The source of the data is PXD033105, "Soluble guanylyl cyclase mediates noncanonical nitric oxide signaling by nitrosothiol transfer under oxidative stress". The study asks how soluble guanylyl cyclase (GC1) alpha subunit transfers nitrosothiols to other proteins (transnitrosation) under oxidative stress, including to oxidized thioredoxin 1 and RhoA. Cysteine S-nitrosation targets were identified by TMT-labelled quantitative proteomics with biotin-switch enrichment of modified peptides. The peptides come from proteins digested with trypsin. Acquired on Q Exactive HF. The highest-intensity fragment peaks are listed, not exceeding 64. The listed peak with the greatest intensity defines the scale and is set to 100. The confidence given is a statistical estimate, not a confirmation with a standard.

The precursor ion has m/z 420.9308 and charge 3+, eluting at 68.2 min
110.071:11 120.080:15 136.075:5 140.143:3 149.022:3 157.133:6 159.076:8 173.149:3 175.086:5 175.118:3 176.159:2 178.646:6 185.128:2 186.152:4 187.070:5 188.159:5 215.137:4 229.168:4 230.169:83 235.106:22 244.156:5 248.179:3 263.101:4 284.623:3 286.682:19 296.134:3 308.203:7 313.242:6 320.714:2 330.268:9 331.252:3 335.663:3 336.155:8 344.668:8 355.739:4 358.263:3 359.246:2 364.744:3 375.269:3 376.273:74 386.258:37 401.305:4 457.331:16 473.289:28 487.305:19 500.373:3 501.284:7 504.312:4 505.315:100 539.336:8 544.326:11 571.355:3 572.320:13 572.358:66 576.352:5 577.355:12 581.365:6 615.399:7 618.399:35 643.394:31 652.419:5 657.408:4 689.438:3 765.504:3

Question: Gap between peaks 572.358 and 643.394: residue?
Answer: The gap comes to 71.036. The residue that fits is alanine (A), residue mass 71.037.

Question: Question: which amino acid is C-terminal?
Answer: The residue is lysine (K).

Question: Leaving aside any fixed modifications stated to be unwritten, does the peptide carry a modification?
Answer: Yes, this peptide carries a TMT 6/10/11-plex tag on K2 and a TMT 6/10/11-plex tag on K7.

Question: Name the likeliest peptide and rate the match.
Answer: VK(+229.16)DALEK(+229.16)
Match probability: 90%

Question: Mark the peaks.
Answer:
376.273  y1
505.315  y2
618.399  y3
689.438  y4
581.365  y6^2
457.331  b2
229.168  b2^2
572.358  b3
286.682  b3^2
643.394  b4
358.263  y1-18
359.246  y1-17
487.305  y2-18
244.156  y2-18^2
615.399  a4
157.133  internal-AL-28
159.076  internal-DA-28
185.128  internal-AL
187.070  internal-DA
473.289  internal-K(+229.16)D
544.326  internal-K(+229.16)DA
657.408  internal-K(+229.16)DAL
230.169  cleaved tag

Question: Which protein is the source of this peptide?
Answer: Myosin-6 (Myh6, Q02566, Mus musculus), residues 861 to 867 (other genes whose proteins hold it: 5).

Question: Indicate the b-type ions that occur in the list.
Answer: b2, b3 and b4.

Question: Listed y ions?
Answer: y1, y2, y3, y4 and y6.